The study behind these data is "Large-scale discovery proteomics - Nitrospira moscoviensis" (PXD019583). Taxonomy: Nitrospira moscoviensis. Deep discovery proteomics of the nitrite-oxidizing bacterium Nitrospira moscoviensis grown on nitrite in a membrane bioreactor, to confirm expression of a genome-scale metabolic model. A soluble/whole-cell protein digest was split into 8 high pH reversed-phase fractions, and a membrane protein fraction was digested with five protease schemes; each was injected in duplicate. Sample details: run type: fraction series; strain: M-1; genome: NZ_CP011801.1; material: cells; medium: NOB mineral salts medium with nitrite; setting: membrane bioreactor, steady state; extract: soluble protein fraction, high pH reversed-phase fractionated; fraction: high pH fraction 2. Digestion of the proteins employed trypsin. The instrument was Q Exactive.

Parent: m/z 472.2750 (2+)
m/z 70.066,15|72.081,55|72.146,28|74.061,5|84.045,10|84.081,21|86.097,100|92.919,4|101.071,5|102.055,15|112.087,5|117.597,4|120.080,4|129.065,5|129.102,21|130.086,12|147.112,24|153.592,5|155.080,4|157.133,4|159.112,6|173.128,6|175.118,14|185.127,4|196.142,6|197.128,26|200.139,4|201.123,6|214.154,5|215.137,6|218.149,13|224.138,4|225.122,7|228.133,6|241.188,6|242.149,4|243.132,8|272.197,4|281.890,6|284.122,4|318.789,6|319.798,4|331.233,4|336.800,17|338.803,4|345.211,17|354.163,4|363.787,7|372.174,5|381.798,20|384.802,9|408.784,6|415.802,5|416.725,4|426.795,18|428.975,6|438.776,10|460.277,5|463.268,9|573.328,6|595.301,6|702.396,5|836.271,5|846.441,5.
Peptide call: QLEIELAK
Confidence: 99%
PTMs: none | Elemental formula: C42H74N10O14 | Calculated mass: 942.5386 Da | Explained intensity: 43% | Bond coverage: 5 of 7 | Species: Nitrospira moscoviensis
Annotation: imm E-H2O at 84.05; imm K-NH3 at 84.08; imm L/I at 86.10; a1+ at 101.07; imm E at 102.06; y1-H2O+ at 129.10; y1-NH3+ at 130.09; y1+ at 147.11; y2-H2O+ at 200.14; y2-NH3+ at 201.12; a2+ at 214.15; y2+ at 218.15; b2-H2O+ at 224.14; b2-NH3+ at 225.12; b2+ at 242.15; y3+ at 331.23; b3-NH3+ at 354.16; internal-EIE at 372.17; y4+ at 460.28; prec-H2O++ at 463.27; b5-H2O+ at 595.30; y6+ at 702.40